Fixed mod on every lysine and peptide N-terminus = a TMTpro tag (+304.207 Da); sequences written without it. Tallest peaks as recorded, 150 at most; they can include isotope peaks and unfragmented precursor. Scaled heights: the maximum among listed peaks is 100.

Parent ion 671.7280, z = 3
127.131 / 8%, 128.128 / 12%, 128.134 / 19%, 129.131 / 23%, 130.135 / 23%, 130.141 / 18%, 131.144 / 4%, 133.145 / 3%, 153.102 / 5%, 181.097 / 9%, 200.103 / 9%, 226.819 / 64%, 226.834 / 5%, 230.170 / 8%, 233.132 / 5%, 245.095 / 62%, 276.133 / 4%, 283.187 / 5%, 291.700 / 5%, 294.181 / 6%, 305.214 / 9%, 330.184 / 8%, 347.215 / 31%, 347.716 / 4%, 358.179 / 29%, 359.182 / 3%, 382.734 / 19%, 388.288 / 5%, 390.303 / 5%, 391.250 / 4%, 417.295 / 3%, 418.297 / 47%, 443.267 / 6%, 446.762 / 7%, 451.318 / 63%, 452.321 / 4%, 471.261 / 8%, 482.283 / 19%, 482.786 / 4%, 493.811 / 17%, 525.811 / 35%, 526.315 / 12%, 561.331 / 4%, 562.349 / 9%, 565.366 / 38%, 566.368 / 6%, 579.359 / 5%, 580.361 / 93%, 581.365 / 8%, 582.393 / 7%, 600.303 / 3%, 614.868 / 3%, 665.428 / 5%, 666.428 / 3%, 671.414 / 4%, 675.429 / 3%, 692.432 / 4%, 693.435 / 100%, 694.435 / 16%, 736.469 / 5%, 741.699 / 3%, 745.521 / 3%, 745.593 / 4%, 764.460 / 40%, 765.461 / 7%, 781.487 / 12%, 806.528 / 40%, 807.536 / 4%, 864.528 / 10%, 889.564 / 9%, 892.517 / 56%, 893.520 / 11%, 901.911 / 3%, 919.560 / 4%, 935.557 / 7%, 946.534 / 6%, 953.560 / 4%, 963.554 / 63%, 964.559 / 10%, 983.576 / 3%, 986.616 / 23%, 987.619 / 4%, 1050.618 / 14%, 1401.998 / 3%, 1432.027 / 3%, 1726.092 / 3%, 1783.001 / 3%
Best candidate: LFQAQAPM[Oxidation]ILEK 99%
Modified residues: oxidation on M8; Explained intensity: 69%; Bonds covered: 9 of 11; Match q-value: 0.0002; Species: Bdellovibrio bacteriovorus; Measured neutral mass: 2012.162 Da; Residues the ladder does not order: Q3-A4
Fragment ions: 127.131 (reporter ion), 128.128 (reporter ion), 128.134 (reporter ion), 129.131 (reporter ion), 130.135 (reporter ion), 130.141 (reporter ion), 131.144 (reporter ion), 133.145 (reporter ion), 200.103 (internal-QA), 245.095 (internal-PM[Oxidation]), 276.133 (internal-FQ), 305.214 (intact tag), 358.179 (internal-PM[Oxidation]I), 359.182 (internal-PM[Oxidation]I isotope), 390.303 (a1), 418.297 (b1), 451.318 (y1), 452.321 (y1 isotope), 471.261 (internal-PM[Oxidation]IL), 493.811 (y6-CH4SO^2), 525.811 (y6^2), 526.315 (y6^2 isotope), 561.331 (y7^2), 562.349 (y2-H2O), 565.366 (b2), 566.368 (b2 isotope), 580.361 (y2), 581.365 (y2 isotope), 600.303 (internal-PM[Oxidation]ILE), 665.428 (a3), 666.428 (a3 isotope), 675.429 (y3-H2O), 736.469 (a4), 764.460 (b4), 765.461 (b4 isotope), 806.528 (y4), 807.536 (y4 isotope), 864.528 (a5), 889.564 (y5-CH4SO), 892.517 (b5), 893.520 (b5 isotope), 935.557 (y5-H2O), 946.534 (b6-NH3), 953.560 (y5), 963.554 (b6), 964.559 (b6 isotope), 986.616 (y6-CH4SO), 987.619 (y6-CH4SO isotope), 1050.618 (y6)

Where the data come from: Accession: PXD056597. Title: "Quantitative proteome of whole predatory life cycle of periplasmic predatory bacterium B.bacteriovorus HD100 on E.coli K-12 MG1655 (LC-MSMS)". Sample from Bdellovibrio bacteriovorus HD100. The sample: strain: HD100 and K-12 MG1655; material: cell pellet; genotype: wild type; medium: Ca/HEPES buffer. The peptides result from digestion with trypsin. Run on Orbitrap Fusion Lumos.